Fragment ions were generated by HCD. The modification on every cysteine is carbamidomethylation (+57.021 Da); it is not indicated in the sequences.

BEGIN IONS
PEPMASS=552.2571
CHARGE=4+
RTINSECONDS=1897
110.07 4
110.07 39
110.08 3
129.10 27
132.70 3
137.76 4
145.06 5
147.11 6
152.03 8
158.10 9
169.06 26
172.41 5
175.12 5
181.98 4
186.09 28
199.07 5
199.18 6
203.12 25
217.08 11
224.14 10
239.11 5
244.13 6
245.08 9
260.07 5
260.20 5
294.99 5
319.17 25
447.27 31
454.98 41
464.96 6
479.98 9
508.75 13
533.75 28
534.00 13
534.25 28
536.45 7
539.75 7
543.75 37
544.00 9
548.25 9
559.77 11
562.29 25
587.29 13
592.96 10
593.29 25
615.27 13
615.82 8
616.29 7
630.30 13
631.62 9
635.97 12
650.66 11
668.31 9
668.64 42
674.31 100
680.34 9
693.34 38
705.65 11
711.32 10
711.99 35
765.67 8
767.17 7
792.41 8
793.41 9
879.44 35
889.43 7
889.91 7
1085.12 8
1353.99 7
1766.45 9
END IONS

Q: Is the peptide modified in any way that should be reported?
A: None.

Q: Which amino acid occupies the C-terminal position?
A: The residue is lysine (K).

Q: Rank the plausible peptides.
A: GQDESSDKEITHSVMDSGRK (99%)

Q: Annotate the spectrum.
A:
m/z 147.11: y1
m/z 447.27: y4
m/z 224.14: y4++
m/z 562.29: y5
m/z 693.34: y6
m/z 792.41: y7
m/z 879.44: y8
m/z 508.75: y9++
m/z 615.82: y11++
m/z 680.34: y12++
m/z 592.96: y16+++
m/z 635.97: y17+++
m/z 674.31: y18+++
m/z 186.09: b2
m/z 129.10: y1-H2O
m/z 169.06: b2-NH3
m/z 110.07: immonium H

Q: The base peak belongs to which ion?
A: m/z 674.31 = y18+++; the last 18 residues (DESSDKEITHSVMDSGRK), charge 3+.

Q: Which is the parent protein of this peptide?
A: Protein DDI1 homolog 1 (DDI1, Q8WTU0), residues 375 to 394.